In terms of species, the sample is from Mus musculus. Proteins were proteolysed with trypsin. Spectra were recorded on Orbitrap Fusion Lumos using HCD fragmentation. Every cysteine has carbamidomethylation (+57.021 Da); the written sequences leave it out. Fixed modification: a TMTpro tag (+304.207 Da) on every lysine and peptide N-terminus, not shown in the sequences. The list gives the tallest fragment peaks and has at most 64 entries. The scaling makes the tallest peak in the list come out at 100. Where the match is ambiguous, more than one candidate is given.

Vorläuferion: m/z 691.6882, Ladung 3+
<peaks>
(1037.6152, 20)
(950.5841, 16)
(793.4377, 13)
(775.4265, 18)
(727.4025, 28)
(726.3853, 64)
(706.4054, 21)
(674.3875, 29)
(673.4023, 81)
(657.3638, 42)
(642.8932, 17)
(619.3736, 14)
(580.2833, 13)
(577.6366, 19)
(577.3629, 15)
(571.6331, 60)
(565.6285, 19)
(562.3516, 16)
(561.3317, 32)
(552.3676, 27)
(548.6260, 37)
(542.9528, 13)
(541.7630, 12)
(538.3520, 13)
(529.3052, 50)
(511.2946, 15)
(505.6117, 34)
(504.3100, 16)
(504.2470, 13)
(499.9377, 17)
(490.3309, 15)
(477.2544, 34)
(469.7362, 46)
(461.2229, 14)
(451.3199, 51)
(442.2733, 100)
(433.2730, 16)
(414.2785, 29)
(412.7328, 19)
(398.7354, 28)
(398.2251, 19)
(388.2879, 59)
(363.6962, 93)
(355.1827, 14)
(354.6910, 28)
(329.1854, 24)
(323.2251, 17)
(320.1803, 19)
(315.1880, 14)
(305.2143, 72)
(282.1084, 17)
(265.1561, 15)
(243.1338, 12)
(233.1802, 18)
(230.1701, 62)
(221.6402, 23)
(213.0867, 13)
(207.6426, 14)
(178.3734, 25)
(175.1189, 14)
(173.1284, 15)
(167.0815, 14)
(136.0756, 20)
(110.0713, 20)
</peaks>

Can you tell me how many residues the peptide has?
Residue count: 13.

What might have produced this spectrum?
HSQS[Phospho]PDSGKESLL (confidence 99%)

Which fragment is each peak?
ion	m/z
y6	950.58
y7	1037.62
b1	442.27
b1++	221.64
b2	529.31
b2++	265.16
b3	657.36
b3++	329.19
b2-H2O	511.29
b3-H2O++	320.18
b4-H3PO4	726.39
b4-H3PO4++	363.70
b6-H3PO4++	469.74
b8-H3PO4++	541.76
a1	414.28
int. SGK	577.36
int. GKE	619.37
int. SGKE	706.41
imm H	110.07
cleaved tag	305.21

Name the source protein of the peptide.
Cingulin (Cgn, P59242), residues 442 to 454.

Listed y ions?
y6 and y7.